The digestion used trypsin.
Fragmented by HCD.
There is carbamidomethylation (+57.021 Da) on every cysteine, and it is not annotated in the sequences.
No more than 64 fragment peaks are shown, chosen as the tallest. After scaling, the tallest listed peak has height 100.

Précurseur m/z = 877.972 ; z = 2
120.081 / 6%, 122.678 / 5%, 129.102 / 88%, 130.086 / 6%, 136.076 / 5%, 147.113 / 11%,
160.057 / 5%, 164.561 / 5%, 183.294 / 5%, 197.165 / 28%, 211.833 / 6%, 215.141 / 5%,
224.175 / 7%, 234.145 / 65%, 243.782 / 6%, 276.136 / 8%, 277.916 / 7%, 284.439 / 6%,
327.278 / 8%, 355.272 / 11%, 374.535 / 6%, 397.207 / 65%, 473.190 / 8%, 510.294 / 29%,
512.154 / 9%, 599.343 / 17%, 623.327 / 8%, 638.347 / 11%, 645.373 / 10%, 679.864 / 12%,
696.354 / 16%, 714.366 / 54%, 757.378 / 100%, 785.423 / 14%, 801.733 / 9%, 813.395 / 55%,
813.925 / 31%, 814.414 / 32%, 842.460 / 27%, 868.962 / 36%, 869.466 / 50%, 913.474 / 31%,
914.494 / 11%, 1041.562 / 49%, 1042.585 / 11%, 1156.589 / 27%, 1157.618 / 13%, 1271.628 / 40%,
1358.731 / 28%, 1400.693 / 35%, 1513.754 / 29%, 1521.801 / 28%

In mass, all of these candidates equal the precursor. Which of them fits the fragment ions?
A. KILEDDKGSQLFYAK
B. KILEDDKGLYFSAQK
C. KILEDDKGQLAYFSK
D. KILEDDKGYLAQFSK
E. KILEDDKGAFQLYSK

KILEDDKGAFQLYSK (E). The counts of b and y ions that match are 13 for A, 13 for B, 15 for C, 15 for D and 22 for E.

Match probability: 0.99
What each peak is: [(757.378, "y13++"), (129.102, "y1-H2O"), (397.207, "y3"), (234.145, "y2"), (714.366, "b6"), (869.466, "p-NH3++"), (1041.562, "y9"), (1271.628, "y11"), (868.962, "p-H2O++"), (1400.693, "y12"), (913.474, "y8"), (813.925, "y14++"), (1513.754, "y13"), (510.294, "y4"), (1521.801, "b13"), (1358.731, "b12"), (1156.589, "y10"), (842.460, "b7"), (599.343, "b5"), (696.354, "b6-H2O"), (785.423, "y6"), (679.864, "b12++"), (638.347, "y5"), (355.272, "b3"), (147.113, "y1"), (327.278, "a3"), (276.136, "internal FQ"), (623.327, "b11++"), (473.190, "internal LEDD"), (224.175, "b2-H2O"), (130.086, "y1-NH3"), (120.081, "imm. F"), (136.076, "imm. Y")]